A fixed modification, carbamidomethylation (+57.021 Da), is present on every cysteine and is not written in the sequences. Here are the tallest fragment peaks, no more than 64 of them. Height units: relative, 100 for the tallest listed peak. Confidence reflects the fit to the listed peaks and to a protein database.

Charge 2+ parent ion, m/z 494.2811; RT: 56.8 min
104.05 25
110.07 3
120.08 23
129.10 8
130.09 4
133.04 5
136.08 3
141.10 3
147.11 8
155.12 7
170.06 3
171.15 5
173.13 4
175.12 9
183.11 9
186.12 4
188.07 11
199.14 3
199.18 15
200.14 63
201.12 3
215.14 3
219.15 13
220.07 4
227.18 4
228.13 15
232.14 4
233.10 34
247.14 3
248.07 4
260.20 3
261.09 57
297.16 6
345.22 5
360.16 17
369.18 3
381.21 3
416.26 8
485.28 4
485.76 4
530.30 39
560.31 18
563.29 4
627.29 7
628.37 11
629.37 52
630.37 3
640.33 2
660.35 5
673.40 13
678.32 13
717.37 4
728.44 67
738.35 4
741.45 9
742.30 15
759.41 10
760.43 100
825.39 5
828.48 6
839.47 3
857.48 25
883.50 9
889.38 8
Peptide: NISISNIAR (confidence 0.98)
Formula: C41H74N14O14
Error: -3.3 ppm
Backbone bonds with an ion: 4 of 8
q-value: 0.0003
Observed mass: 986.548 Da
Identified fragments: y1 = 175.12 | a2 = 200.14 | b2 = 228.13 | b3-H2O = 297.16 | precursor-H2O 2+ = 485.28 | y5 = 560.31 | y6 = 673.40 | y7 = 760.43
Probable co-eluting peptide: MEVVNALGR, charge 2, m/z 494.76; its peaks: y2 = 232.14 | b2 = 261.09 | y3 = 345.22 | b3 = 360.16 | y4 = 416.26 | y5 = 530.30 | y6 = 629.37 | y7 = 728.44 | y8 = 857.48

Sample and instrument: enzyme=trypsin. Note that the data were acquired on Orbitrap Exploris 480 with HCD fragmentation.